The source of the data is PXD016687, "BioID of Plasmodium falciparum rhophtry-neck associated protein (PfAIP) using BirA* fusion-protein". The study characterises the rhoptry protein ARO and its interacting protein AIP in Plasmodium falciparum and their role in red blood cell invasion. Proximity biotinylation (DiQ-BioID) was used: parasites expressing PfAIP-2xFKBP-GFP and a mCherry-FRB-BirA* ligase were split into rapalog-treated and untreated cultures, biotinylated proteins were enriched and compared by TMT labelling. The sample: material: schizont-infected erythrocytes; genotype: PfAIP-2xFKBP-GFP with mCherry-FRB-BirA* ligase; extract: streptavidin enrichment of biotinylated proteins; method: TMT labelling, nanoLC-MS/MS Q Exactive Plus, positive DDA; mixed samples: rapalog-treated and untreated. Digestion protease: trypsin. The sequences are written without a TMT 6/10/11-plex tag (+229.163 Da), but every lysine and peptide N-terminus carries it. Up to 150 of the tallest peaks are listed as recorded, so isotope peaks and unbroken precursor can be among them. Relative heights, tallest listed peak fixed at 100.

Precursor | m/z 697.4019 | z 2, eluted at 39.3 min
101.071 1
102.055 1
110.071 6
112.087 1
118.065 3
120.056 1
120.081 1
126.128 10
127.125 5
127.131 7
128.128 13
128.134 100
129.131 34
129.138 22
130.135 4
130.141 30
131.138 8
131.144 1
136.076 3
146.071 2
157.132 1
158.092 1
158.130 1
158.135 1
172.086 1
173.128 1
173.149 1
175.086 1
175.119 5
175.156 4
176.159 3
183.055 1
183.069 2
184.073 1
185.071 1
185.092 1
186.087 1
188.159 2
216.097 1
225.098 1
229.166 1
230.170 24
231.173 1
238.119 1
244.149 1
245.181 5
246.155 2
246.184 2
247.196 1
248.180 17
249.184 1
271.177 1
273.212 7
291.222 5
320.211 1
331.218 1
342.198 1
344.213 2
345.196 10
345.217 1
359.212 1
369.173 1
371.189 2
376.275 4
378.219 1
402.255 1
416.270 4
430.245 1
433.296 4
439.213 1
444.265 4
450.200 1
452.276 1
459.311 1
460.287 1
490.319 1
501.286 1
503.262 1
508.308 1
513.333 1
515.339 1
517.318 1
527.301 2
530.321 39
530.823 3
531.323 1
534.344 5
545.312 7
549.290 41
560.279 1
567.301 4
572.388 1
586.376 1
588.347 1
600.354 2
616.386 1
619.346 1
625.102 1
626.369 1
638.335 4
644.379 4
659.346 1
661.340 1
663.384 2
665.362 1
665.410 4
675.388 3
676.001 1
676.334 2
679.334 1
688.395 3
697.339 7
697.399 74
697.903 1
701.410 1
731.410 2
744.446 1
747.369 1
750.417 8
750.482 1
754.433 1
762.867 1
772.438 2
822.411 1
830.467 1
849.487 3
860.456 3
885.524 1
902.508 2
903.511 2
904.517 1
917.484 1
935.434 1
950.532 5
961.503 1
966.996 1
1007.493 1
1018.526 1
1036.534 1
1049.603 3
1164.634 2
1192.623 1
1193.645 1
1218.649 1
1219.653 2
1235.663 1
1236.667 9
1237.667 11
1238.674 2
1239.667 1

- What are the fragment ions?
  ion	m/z
y1	376.275
y2	433.296
y3	534.344
y4	663.384
y5	750.417
y6	849.487
y7	950.532
y8	1049.603
b1	345.196
b2	444.265
b3	545.312
b4	644.379
b5	731.410
b6	860.456
b7	961.503
b8	1018.526
b3-H2O	527.301
b4-H2O	626.369
a2	416.270
a3	517.318
a4	616.386
parent-H2O(2+)	688.395
parent(2+)	697.399
Imm-E	102.055
tag ion	230.170
tag reporter	126.128
tag reporter	127.125
tag reporter	127.131
tag reporter	128.128
tag reporter	128.134
tag reporter	129.131
tag reporter	129.138
tag reporter	130.135
tag reporter	130.141
tag reporter	131.138
tag reporter	131.144
tag ion M+1	231.173
parent(2+) M+1	697.903

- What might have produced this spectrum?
  DVTVSETGK
Match confidence: near certain
Runners-up: none

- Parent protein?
  Trailer hitch homolog, putative (PF3D7_1474900, Q8IK89), residues 75 to 83.

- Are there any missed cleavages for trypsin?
  There are none.

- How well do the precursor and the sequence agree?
  Calculated m/z 697.4006 implies an error of +1.9 ppm.

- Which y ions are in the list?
  y1, y2, y3, y4, y5, y6, y7 and y8.